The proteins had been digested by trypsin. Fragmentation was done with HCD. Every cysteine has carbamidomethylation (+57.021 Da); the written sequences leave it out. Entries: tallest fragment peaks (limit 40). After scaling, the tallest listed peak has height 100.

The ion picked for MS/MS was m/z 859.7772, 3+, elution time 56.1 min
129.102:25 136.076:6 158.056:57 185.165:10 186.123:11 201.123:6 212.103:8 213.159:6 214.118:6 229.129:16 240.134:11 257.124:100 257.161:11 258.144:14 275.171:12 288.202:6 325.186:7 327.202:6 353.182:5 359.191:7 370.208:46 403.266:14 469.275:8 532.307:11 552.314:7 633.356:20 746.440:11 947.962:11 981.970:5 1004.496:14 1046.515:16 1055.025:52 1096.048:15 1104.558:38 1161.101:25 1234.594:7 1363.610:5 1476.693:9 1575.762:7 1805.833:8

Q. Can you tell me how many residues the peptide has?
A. Peptide length = 21 residues.

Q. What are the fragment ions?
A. y(2) 275.171 | y(3) 403.266 | y(4) 532.307 | y(5) 633.356 | y(6) 746.440 | y(15)(2+) 947.962 | y(16)(2+) 1004.496 | y(17)(2+) 1055.025 | y(18)(2+) 1104.558 | y(19)(2+) 1161.101 | b(1) 158.056 | b(2) 257.124 | b(3) 370.208 | b(4) 469.275 | y(1)-18 129.102 | y(2)-18 257.161 | y(2)-17 258.144 | y(17)-17(2+) 1046.515 | y(18)-17(2+) 1096.048 | b(3)-17 353.182 | b(5)-18 552.314 | a(2) 229.129 | VL-28 internal 185.165 | VT internal 201.123 | VL internal 213.159 | TEK internal 359.191 | immonium Y 136.076

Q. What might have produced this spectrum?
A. (carb)-NVLVTLYERDEDNNLLTEKQK
Conf.: confident, 99%

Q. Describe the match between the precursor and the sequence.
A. The calculated m/z equals 859.7767; accordingly, the error equals +0.6 ppm.

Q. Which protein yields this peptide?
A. SPARC (SPARC, P09486), residues 173 to 193.